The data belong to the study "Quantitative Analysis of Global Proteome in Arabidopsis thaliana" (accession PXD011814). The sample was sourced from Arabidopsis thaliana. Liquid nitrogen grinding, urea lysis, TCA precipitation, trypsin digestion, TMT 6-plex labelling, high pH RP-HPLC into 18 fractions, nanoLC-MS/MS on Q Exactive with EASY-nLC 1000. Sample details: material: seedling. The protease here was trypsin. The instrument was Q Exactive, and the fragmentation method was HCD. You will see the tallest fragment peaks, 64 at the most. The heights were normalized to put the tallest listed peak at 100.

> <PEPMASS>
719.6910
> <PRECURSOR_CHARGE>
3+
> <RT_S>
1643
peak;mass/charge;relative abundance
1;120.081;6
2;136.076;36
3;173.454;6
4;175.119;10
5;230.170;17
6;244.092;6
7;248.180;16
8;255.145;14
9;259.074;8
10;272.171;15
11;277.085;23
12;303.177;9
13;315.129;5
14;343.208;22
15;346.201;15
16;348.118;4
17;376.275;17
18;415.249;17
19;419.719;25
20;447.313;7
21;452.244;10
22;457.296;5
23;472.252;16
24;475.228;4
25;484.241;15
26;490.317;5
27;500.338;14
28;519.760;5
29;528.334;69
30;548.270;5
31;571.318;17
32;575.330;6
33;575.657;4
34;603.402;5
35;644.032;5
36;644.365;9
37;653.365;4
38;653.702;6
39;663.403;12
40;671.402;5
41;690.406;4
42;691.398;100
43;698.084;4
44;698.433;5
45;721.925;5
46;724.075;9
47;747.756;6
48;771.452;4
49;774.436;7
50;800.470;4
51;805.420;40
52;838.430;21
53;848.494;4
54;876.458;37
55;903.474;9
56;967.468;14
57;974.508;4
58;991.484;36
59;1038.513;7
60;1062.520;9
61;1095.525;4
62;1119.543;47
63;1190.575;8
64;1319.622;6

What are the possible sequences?
(+229.16)-ANLYM(+15.99)EAGADASFVEAPR - highly likely, 90%

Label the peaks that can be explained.
imm(F)	120.08
imm(Y)	136.08
y1	175.12
cleaved tag	230.17
int(GAD)	244.09
y2-NH3	255.15
int(M(+15.99)E-H2O)	259.07
y2	272.17
int(M(+15.99)E)	277.09
int(AGAD)	315.13
y3	343.21
b2	415.25
y4	472.25
a3	500.34
b3	528.33
y5	571.32
a4	663.40
b4	691.40
b5-CH4SO	774.44
y7	805.42
b5	838.43
y8	876.46
b6-CH4SO	903.47
b6	967.47
b7-CH4SO	974.51
y9	991.48
b7	1038.51
y10	1062.52
b8	1095.53
y11	1119.54
y12	1190.58
y13	1319.62

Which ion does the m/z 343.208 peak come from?
Identity of m/z 343.208: y3 - the last 3 residues (APR), charge 1+.

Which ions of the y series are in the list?
y1, y2, y3, y4, y5, y7, y8, y9, y10, y11, y12 and y13.